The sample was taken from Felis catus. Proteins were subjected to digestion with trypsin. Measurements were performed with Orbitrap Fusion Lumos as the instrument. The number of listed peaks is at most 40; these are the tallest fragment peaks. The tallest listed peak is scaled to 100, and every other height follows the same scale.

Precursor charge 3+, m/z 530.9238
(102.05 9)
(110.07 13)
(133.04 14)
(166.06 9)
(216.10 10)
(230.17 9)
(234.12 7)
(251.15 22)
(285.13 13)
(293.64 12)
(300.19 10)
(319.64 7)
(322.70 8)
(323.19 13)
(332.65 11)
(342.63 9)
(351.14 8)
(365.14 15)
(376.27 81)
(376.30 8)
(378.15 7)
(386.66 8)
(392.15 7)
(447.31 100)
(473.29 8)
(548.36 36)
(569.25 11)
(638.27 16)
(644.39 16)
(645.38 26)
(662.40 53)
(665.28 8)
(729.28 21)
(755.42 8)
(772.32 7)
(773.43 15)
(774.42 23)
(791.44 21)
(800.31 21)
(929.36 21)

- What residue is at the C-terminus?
  Residue: lysine (K).

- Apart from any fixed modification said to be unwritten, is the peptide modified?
  Yes, report oxidation on M3, carbamidomethylation on C6 and a TMT 6/10/11-plex tag on K12.

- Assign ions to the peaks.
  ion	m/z
imm E	102.05
imm H	110.07
imm C(cam)	133.04
internal-NT	216.10
whole tag	230.17
b2	251.15
b5²⁺	285.13
y4-H2O²⁺	322.70
y4-NH3²⁺	323.19
b6²⁺	365.14
y1	376.27
b7-NH3²⁺	392.15
y2	447.31
y3	548.36
b5	569.25
y4-H2O	644.39
y4-NH3	645.38
y4	662.40
b6-CH4SO	665.28
b6	729.28
a7	772.32
y5-H2O	773.43
y5-NH3	774.42
y5	791.44
b7	800.31
b8	929.36

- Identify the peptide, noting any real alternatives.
  IHM[Oxidation]GNC[Carbamidomethyl]AENTAK[TMT6plex] - high